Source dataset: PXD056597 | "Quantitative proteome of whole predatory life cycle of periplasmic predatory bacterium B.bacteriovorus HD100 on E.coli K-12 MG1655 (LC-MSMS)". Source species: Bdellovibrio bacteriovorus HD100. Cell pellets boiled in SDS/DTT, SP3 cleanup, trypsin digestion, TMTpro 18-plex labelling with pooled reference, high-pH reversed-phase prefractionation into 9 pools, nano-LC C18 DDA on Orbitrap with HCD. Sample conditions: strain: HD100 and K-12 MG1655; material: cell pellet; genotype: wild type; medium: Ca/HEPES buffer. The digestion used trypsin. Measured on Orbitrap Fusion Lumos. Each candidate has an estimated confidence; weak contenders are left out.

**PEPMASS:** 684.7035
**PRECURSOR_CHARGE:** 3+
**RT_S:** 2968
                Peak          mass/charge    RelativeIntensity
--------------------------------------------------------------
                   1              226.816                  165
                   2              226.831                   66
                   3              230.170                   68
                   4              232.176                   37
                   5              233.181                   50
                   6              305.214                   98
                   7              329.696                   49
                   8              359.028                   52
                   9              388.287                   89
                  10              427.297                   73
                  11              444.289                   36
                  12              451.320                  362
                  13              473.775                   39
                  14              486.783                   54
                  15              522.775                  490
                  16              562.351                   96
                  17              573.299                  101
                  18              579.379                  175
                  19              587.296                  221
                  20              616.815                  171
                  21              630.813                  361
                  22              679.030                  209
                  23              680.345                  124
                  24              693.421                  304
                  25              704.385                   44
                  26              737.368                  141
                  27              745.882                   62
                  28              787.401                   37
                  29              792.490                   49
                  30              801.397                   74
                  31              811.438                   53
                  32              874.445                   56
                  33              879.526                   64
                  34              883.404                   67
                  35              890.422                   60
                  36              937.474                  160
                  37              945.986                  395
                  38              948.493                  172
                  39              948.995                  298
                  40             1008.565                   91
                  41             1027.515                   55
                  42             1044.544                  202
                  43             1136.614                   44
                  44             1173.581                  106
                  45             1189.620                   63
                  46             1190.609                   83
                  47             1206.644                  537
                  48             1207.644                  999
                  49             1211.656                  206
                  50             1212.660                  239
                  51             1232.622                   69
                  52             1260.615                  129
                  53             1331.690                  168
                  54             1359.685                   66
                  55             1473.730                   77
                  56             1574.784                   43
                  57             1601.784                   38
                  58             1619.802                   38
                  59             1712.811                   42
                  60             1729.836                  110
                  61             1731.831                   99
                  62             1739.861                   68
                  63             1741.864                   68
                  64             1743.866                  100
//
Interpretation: (+304.21)-RYGFTDESVNQK(+304.21)
Reliability: 99%
Alternative assignments: nothing close
Modified residues: a TMTpro tag on the N-terminus and a TMTpro tag on K12
Monoisotopic mass: 2051.0933 Da
Share of listed intensity explained: 43%
Bonds covered: 6 of 11
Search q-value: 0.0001
Source protein: Uncharacterized protein (Bd2436, Q6MKF8)
Residues: 672-683
Measured neutral mass: 2051.089 Da
Stretches of unproven order: R1-D6
Interpreted peaks:
| m/z | ion |
|---|---|
| 305.214 | intact tag |
| 451.320 | y1 |
| 522.775 | b6^2+ |
| 562.351 | y2-NH3 |
| 579.379 | y2 |
| 587.296 | b7^2+ |
| 630.813 | b8^2+ |
| 679.030 | p-NH3^3+ |
| 680.345 | b9^2+ |
| 693.421 | y3 |
| 737.368 | b10^2+ |
| 787.401 | y11-H2O^2+ |
| 792.490 | y4 |
| 801.397 | b11^2+ |
| 811.438 | b4-NH3 |
| 879.526 | y5 |
| 1008.565 | y6 |
| 1027.515 | b6-NH3 |
| 1044.544 | b6 |
| 1173.581 | b7 |
| 1232.622 | a8 |
| 1260.615 | b8 |
| 1331.690 | a9 |
| 1359.685 | b9 |
| 1473.730 | b10 |
| 1601.784 | b11 |